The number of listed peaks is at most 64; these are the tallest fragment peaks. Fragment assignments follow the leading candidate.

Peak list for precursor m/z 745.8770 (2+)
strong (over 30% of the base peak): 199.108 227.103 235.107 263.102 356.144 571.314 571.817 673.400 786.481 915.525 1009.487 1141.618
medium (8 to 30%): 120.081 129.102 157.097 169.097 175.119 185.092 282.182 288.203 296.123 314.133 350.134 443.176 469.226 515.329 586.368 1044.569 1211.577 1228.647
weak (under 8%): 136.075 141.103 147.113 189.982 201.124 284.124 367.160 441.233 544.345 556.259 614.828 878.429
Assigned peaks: [(175.12, "y1+ +R"), (288.20, "y2+ +I"), (515.33, "y4+ +QV"), (586.37, "y5+ +A"), (673.40, "y6+ +S"), (786.48, "y7+ +I"), (915.53, "y8+ +E"), (1044.57, "y9+ +E"), (1141.62, "y10+ +P"), (571.31, "y10++"), (1228.65, "y11+ +S"), (614.83, "y11++"), (263.10, "b2+ +DF"), (350.13, "b3+ +S"), (235.11, "a2+"), (157.10, "internal SP-CO"), (185.09, "internal SP"), (199.11, "internal PE-CO"), (201.12, "internal IS"), (227.10, "internal PE"), (296.12, "internal SPE-H2O"), (314.13, "internal SPE"), (356.14, "internal PEE"), (443.18, "internal SPEE"), (469.23, "internal PEEI"), (556.26, "internal PEEIS"), (120.08, "immonium F"), (571.82, "y10++ 13C")]
Interpretation: DFSPEEISAQVIR
Certainty: more likely than not, 70%
Alternative assignments: DFSPEEISAQVLR (less likely, 30%)
Measured neutral mass: 1489.739 Da

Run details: Digested with trypsin. Instrument | Q Exactive.